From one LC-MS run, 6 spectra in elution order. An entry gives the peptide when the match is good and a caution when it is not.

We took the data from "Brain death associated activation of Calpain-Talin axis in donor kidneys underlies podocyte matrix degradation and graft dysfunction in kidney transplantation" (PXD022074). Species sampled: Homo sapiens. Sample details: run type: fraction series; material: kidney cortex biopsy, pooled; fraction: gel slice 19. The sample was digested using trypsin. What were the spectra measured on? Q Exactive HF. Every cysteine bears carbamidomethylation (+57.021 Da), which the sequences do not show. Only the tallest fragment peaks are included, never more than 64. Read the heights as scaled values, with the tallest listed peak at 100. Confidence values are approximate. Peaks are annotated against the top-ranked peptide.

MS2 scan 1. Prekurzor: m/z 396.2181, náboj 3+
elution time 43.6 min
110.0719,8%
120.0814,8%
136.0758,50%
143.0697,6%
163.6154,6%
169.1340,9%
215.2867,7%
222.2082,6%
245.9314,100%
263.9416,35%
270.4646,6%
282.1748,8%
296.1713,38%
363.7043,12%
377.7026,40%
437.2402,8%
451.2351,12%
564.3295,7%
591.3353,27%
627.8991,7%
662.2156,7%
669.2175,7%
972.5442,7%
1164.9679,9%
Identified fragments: b5 at 591.34; b5(2+) at 296.17; b6(2+) +Y at 377.70; b7(2+) +F at 451.24; imm(H) at 110.07; imm(F) at 120.08; imm(Y) at 136.08
Candidate: SRLPHYFPVA
Estimated confidence: 90%
Mods: none
Calculated mass: 1185.6295 Da
Matched intensity: 43%
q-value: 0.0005
Residues whose order the peaks leave open: S1-H5, P8-A10

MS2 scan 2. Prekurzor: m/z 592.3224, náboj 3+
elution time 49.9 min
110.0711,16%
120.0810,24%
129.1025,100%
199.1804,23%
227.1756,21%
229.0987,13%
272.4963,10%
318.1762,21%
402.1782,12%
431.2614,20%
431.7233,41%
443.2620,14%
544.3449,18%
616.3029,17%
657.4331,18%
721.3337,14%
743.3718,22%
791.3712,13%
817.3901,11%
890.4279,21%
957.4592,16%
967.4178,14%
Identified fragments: y3 +GNK at 318.18; y4 +I at 431.26; y5 +L at 544.34; y6 +I at 657.43; y8(2+) +PM at 443.26; b6 at 743.37; b7 +F at 890.43; b10(2+) +PMI at 616.30; y1-H2O at 129.10; imm(F) at 120.08
Candidate: VKDRDEFPMILIGNK
Estimated confidence: 90%
Mods: none
Calculated mass: 1773.9447 Da
Matched intensity: 57%
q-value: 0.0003
Residues whose order the peaks leave open: V1-E6, P8-M9, G13-K15

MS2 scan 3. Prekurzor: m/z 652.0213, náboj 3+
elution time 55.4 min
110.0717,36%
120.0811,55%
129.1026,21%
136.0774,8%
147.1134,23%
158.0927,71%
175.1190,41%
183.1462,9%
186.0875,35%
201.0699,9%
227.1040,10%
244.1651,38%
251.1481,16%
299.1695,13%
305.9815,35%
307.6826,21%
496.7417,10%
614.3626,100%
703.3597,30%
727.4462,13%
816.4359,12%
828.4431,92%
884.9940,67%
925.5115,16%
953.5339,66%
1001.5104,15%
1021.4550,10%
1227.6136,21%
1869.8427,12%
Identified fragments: y1 +R at 175.12; y5 at 614.36; y5(2+) at 307.68; y6 +I at 727.45; y8 +PE at 953.53; y14(2+) at 828.44; y15(2+) +L at 884.99; b2 +NA at 186.09; b3 +L at 299.17; b9 at 1001.51; b11 +PE at 1227.61; a2 at 158.09; internal PE at 227.10; imm(F) at 120.08
Candidate: NALNGIRFDPEIPQTLR
Estimated confidence: 90%
Mods: none
Calculated mass: 1953.0432 Da
Matched intensity: 69%
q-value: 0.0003
Residues whose order the peaks leave open: N1-A2, N4-D9, P10-E11, P13-L16

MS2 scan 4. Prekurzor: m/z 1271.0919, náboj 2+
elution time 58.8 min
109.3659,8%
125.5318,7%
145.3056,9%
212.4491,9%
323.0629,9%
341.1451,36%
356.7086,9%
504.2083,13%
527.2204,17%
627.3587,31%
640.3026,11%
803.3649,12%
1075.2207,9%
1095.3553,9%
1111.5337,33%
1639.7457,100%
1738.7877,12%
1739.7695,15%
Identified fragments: y7 at 627.36; y11 at 1111.53; y17 at 1639.75; y18 +V at 1738.79; b4 at 504.21; b6 +WI at 803.36; internal PDQ at 341.15; internal PDQW at 527.22; internal PDQWI at 640.30
Candidate: YPDQWIVPGGGMEPEEEPGGAAVR
Estimated confidence: 60%

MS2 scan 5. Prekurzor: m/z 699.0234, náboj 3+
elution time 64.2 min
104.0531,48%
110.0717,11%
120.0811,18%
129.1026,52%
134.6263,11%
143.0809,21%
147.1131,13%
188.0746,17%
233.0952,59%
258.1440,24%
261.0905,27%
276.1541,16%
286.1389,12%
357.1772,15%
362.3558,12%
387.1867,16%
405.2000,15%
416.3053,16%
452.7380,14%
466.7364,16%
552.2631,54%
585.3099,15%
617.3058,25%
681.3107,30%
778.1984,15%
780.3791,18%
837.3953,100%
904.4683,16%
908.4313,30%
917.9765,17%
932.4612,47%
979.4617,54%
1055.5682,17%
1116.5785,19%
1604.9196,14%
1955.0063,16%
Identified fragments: y1 +K at 147.11; y2 +E at 276.15; y3 +E at 405.20; y4 +F at 552.26; y5 +E at 681.31; y6 +V at 780.38; y7 +G at 837.40; y8 +A at 908.43; y9 +A at 979.46; y16(2+) at 917.98; b2 +ME at 261.09; b5 +SIR at 617.31; b7 +W[Oxidation]L at 932.46; b7(2+) at 466.74; b9 +LA at 1116.58; y1-H2O at 129.10; y2-H2O at 258.14; y3-H2O at 387.19; b10-H2O(2+) at 585.31; a2 at 233.10; a7 at 904.47; internal AA at 143.08; internal GVE at 286.14; internal AGVE at 357.18; imm(M) at 104.05; imm(F) at 120.08
Candidate: MESIRW[Oxidation]LLAAAGVEFEEK
Estimated confidence: 85%
Other contenders: M[Oxidation]ESIRWLLAAAGVEFEEK 10%
Mods: oxidation on W6
Calculated mass: 2094.0456 Da
Matched intensity: 85%
Residues whose order the peaks leave open: M1-E2, S3-R5, W6-L7, L8-A9

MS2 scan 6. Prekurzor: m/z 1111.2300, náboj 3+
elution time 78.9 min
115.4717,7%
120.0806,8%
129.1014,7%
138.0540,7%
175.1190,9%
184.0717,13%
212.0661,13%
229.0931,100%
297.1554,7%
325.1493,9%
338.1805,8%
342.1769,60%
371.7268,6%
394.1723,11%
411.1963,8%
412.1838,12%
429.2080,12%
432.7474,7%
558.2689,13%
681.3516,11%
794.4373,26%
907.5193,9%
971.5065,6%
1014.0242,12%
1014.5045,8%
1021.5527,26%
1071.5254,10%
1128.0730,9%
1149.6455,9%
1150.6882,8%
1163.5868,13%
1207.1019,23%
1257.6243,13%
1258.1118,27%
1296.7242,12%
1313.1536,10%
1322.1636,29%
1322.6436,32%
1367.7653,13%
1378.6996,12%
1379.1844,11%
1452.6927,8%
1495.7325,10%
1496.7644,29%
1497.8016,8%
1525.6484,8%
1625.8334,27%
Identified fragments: y1 +R at 175.12; y2 +Y at 338.18; y5 +TEI at 681.35; y6 +L at 794.44; y7 +I at 907.52; y8 +N at 1021.55; y9 +K at 1149.65; y10 +F at 1296.72; y11 +A at 1367.77; y13 +EE at 1625.83; y17(2+) at 1014.02; y18(2+) +D at 1071.53; y19(2+) +L at 1128.07; y20(2+) +A at 1163.59; y21(2+) +S at 1207.10; y22(2+) +T at 1257.62; y23(2+) +E at 1322.16; y24(2+) +I at 1378.70; y26(2+) +SF at 1495.73; b2 +NN at 229.09; b3 +L at 342.18; b4 +S at 429.21; y23-H2O(2+) at 1313.15; b2-NH3 at 212.07; b3-NH3 at 325.15; b4-H2O at 411.20; b4-NH3 at 412.18; b5-H2O at 558.27; imm(F) at 120.08
Candidate: NNLSFIETSALDSTNVEEAFKNILTEIYR
Estimated confidence: 99%
Mods: none
Calculated mass: 3330.6620 Da
Matched intensity: 71%
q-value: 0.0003
Residues whose order the peaks leave open: S13-V16, T25-I27